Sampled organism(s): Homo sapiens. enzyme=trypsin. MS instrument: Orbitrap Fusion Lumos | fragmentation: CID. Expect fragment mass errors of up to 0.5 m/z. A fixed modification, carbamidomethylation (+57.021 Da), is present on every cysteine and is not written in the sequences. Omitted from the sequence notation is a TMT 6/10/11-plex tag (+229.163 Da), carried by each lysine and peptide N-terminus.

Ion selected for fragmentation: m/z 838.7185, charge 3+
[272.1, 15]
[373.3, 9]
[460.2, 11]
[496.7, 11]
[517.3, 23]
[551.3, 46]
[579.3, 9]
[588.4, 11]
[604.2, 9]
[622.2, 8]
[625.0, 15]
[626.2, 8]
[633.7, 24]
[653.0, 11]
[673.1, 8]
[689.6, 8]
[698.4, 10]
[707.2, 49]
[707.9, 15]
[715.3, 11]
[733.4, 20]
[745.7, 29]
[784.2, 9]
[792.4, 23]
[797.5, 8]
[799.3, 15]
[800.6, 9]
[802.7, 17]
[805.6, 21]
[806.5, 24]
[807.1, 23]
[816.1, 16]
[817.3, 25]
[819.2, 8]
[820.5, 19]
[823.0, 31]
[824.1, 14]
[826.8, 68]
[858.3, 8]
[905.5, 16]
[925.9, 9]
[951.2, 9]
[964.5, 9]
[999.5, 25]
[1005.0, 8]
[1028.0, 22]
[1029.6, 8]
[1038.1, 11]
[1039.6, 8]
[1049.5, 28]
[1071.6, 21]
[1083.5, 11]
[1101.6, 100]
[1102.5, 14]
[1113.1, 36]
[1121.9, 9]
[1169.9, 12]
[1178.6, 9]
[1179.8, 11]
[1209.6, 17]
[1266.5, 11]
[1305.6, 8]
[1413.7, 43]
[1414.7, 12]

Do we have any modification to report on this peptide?
Nope.

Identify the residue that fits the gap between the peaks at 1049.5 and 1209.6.
The residue mass of cysteine (C) with carbamidomethylation is 160.0, which matches the gap of 160.1.

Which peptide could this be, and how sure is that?
#1 CECLSGLCGFPVCEVGSTPR (prob. 99%)

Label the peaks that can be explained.
272.1 (y2), 373.3 (y3), 460.2 (y4), 517.3 (y5), 551.3 (y10²⁺), 625.0 (y11²⁺), 698.4 (b10-H2O²⁺), 707.2 (b10²⁺), 733.4 (y13²⁺), 792.4 (b4), 805.6 (b12²⁺), 905.5 (y8), 999.5 (b15²⁺), 1028.0 (b16²⁺), 1049.5 (b7), 1071.6 (b17²⁺), 1101.6 (y10), 1102.5 (y10 M+1), 1113.1 (b18-H2O²⁺), 1209.6 (b8), 1266.5 (b9), 1305.6 (y12), 1413.7 (b10), 1414.7 (b10 M+1)

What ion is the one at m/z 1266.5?
m/z 1266.5 = b9; the first 9 residues (CECLSGLCG), charge 1+.

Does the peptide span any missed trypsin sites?
There are none.